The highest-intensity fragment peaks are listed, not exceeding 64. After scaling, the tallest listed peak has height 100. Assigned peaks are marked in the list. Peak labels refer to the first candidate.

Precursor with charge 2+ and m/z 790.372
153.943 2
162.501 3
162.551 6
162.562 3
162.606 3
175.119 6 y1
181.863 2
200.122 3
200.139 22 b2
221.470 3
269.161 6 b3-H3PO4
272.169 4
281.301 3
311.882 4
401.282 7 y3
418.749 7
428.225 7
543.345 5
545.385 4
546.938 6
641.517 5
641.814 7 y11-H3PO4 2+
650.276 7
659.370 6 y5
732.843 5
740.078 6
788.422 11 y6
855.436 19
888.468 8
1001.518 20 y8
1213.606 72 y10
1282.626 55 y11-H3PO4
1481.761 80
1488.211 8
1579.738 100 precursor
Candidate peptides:
1. AKS(+79.97)PDNVEEELLR, very strong, 99%
Modifications: phosphorylation on S3; Calculated monoisotopic mass: 1578.7291 Da; Share of listed intensity explained: 61%; Bonds covered: 7 of 12; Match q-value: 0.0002; From protein: Uncharacterized protein LOC113057257 isoform X1 (LOC113057257, A0A6P6L712); Location: 910-922; Measured neutral mass: 1578.729 Da; Residues whose order the peaks leave open: A1-K2, P4-D5, N6-V7

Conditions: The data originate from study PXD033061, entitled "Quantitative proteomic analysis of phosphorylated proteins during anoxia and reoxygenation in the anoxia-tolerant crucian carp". In terms of species, the sample is from Carassius carassius. Recorded for this sample: material: brain; extract: phosphopeptides (TiO2 enrichment). Protease: trypsin. Analysis was carried out on Q Exactive.